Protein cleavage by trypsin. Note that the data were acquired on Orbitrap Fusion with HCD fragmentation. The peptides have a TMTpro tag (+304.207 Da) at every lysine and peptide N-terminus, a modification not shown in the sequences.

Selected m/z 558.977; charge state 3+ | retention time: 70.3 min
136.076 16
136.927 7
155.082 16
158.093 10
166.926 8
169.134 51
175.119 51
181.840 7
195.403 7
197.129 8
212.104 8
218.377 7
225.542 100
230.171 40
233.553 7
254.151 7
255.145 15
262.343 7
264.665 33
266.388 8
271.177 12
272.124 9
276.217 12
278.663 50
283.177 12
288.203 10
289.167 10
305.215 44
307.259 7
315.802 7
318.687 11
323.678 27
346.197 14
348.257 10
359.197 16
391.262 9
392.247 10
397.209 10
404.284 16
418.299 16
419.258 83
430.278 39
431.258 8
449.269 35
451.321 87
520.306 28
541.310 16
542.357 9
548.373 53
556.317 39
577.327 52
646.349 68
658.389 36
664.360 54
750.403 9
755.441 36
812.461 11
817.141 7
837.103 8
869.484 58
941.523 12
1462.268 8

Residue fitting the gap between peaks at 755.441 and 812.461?
Gap of 57.020 observed, consistent with residue mass 57.021 for glycine (G).

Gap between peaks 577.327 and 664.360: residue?
That is a gap of 87.033, so it matches serine (S) (residue mass 87.032).

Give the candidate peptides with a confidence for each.
#1 GSAGSAAGGPVEAAIR [99%]

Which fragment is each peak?
175.12 is y1 | 288.20 is y2 | 430.28 is y4 | 658.39 is y6 | 755.44 is y7 | 812.46 is y8 | 869.48 is y9 | 449.27 is b2 | 520.31 is b3 | 577.33 is b4 | 664.36 is b5 | 158.09 is y1-NH3 | 271.18 is y2-NH3 | 541.31 is y5-H2O | 431.26 is b2-H2O | 646.35 is b5-H2O | 212.10 is internal GGP | 254.15 is internal GPV | 272.12 is internal EAA | 397.21 is internal PVEA | 305.22 is cleaved tag

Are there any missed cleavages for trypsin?
Count: 0.

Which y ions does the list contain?
y1, y2, y4, y6, y7, y8 and y9.

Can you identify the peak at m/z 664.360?
What appears at m/z 664.360 is b5, namely the first 5 residues (GSAGS), charge 1+.

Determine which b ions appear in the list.
b2, b3, b4 and b5.